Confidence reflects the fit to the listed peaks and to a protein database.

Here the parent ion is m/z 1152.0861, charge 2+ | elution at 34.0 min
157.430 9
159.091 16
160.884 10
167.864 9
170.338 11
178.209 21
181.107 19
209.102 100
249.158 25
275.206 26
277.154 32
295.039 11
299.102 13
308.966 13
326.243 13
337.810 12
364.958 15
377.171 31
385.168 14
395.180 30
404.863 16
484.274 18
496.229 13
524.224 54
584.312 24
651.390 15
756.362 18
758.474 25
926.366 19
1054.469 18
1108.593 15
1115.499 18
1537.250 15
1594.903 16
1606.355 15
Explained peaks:
275.206 y2 +KK
758.474 y6
209.102 b2 +HA
395.180 b3 +W
524.224 b4 +E
926.366 b7 +WTD
1054.469 b8 +K
377.171 b3-H2O
181.107 a2
496.229 a4
484.274 ILEQ internal
159.091 Imm-W
Candidates:
- HAWEWTDKYGGTILEQLKK (90%)
Modifications: none
Theoretical neutral mass: 2302.1746 Da
Mass error: -7.4 ppm
Bond coverage: 7 of 18
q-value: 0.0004
Protein's organism: Flavobacterium johnsoniae

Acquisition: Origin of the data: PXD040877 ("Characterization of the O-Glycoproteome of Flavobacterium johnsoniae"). The material is from Flavobacterium johnsoniae UW101. Sample details: strain: UW101; material: soluble fraction; extract: SDS-PAGE gel bands, trypsin digest. Peptides were produced with trypsin as the protease. Instrument: Orbitrap Fusion Lumos.